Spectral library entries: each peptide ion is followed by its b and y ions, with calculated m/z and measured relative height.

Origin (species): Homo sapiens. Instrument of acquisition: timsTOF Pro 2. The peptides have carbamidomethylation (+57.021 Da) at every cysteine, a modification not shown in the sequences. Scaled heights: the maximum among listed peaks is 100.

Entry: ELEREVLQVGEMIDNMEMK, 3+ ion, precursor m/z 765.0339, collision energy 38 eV
652.2793;69 (y5+)
756.3887;90 (b6+)
767.3062;100 (y6+)
869.4727;60 (b7+)
1008.4742;87 (b17++)
1011.4308;93 (y8+)
1140.4734;63 (y9+)
1197.4949;57 (y10+)

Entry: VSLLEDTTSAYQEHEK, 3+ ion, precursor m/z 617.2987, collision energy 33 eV
187.1077;38 (b2+)
413.2143;38 (y3+)
413.2758;43 (b4+)
496.2276;77 (y8++)
542.2569;34 (y4+)
542.3184;52 (b5+)
597.2753;100 (y10++)
654.7888;43 (y11++)
670.3155;25 (y5+)
719.3101;52 (y12++)
758.3931;15 (b7+)
775.8521;34 (y13++)
832.3941;68 (y14++)
833.3788;85 (y6+)
875.9102;44 (y15++)
904.4159;42 (y7+)
991.4479;23 (y8+)
1092.4956;38 (y9+)
1193.5433;32 (y10+)
1308.5703;7 (y11+)
1437.6128;27 (y12+)
1550.6969;15 (y13+)

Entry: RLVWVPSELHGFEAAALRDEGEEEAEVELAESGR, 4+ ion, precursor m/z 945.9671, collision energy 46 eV
430.7273;79 (y8++)
448.2150;85 (y4+)
484.2716;76 (b8++)
519.2521;100 (y5+)
609.3431;67 (b10++)
637.8538;55 (b11++)
654.4086;39 (b5+)
761.3788;9 (y7+)
846.9465;72 (b15++)
860.4472;9 (y8+)
967.5359;29 (b8+)
989.4898;82 (y9+)
1044.9877;64 (y19++)
1080.6200;33 (b9+)
1116.0248;46 (y21++)
1180.5460;20 (y22++)
1189.5696;43 (y11+)
1254.0802;50 (y23++)
1282.5909;30 (y24++)
1510.7411;42 (b27++)

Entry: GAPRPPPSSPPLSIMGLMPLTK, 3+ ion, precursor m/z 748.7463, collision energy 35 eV
382.2197;100 (b4+)
424.2247;67 (b9++)
521.2775;46 (b11++)
621.3355;46 (b13++)
699.3984;71 (y13++)
702.4219;35 (y6+)
759.4433;36 (y7+)
760.4100;42 (b8+)
771.9085;46 (b16++)
828.4505;58 (b17++)
847.4421;16 (b9+)
890.4838;34 (y8+)
893.9708;39 (b18++)
1003.5679;41 (y9+)
1058.5865;36 (y20++)
1090.5999;44 (y10+)
1300.7367;51 (y12+)

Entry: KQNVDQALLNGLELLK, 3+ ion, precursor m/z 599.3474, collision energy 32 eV
257.1608;62 (b2+)
357.1825;96 (b6++)
371.2037;67 (b3+)
392.7010;69 (b7++)
502.3235;20 (y4+)
505.7851;57 (b9++)
542.3422;84 (y10++)
585.2991;56 (b5+)
615.4076;77 (y5+)
672.4291;92 (y6+)
713.3577;78 (b6+)
770.4407;30 (y14++)
784.3948;100 (b7+)
786.4720;92 (y7+)
897.4789;44 (b8+)
899.5560;52 (y8+)
1012.6401;58 (y9+)
1181.6273;36 (b11+)

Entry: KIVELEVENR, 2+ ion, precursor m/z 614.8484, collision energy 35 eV
289.1619;30 (y2+)
341.2547;24 (b3+)
418.2045;52 (y3+)
470.2973;21 (b4+)
517.2729;47 (y4+)
583.3813;33 (b5+)
646.3155;100 (y5+)
712.4240;26 (b6+)
759.3995;20 (y6+)
811.4924;18 (b7+)
888.4421;52 (y7+)
940.5350;25 (b8+)
987.5106;70 (y8+)
1100.5946;41 (y9+)

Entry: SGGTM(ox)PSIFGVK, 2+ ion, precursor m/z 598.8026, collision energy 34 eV
303.1299;43 (b4+)
303.2027;21 (y3+)
450.1653;17 (b5+)
450.2711;30 (y4+)
547.2181;30 (b6+)
650.3872;25 (y6+)
747.4399;100 (y7+)
894.4753;26 (y8+)
995.5230;9 (y9+)
1050.4924;22 (b11+)
1052.5446;30 (y10+)

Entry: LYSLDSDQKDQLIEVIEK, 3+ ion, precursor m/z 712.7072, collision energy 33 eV
276.1554;23 (y2+)
277.1547;24 (b2+)
364.1867;27 (b3+)
365.7209;40 (y6++)
389.2395;18 (y3+)
477.2708;22 (b4+)
488.3079;32 (y4+)
617.3505;27 (y5+)
671.8824;31 (y11++)
703.8436;25 (b12++)
730.4345;38 (y6+)
772.9119;35 (y13++)
830.4254;34 (y14++)
843.5186;7 (y7+)
886.9675;31 (y15++)
930.4835;100 (y16++)
930.9831;54 (b16++)
971.5771;19 (y8+)
1012.0151;49 (y17++)
1086.6041;12 (y9+)
1165.5371;3 (b10+)
1214.6991;20 (y10+)
1293.5957;17 (b11+)
1342.7577;24 (y11+)

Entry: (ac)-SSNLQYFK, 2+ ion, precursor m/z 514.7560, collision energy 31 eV
217.0819;100 (b2+)
444.2089;68 (b4+)
585.3031;47 (y4+)
698.3872;79 (y5+)
812.4301;54 (y6+)

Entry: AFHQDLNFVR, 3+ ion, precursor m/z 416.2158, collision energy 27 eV
356.1717;100 (b3+)
421.2558;55 (y3+)
484.2303;78 (b4+)
535.2987;42 (y4+)
599.2573;59 (b5+)
891.4683;87 (y7+)

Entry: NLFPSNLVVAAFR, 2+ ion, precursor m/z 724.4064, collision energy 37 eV
375.2027;100 (b3+)
464.2616;68 (y4+)
563.3300;35 (y5+)
662.3984;82 (y6+)
1073.6102;80 (y10+)
1220.6786;97 (y11+)

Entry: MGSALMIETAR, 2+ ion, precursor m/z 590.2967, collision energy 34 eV
276.1013;73 (b3+)
460.2224;86 (b5+)
476.2463;44 (y4+)
589.3304;65 (y5+)
704.3470;19 (b7+)
720.3709;51 (y6+)
833.4550;63 (y7+)
904.4921;48 (y8+)
934.4373;55 (b9+)
991.5241;47 (y9+)
1005.4744;100 (b10+)
1048.5455;89 (y10+)

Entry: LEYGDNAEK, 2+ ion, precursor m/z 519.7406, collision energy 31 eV
243.1339;19 (b2+)
461.2354;21 (y4+)
576.2624;8 (y5+)
633.2839;38 (y6+)
763.3257;22 (b7+)
796.3472;100 (y7+)
925.3898;28 (y8+)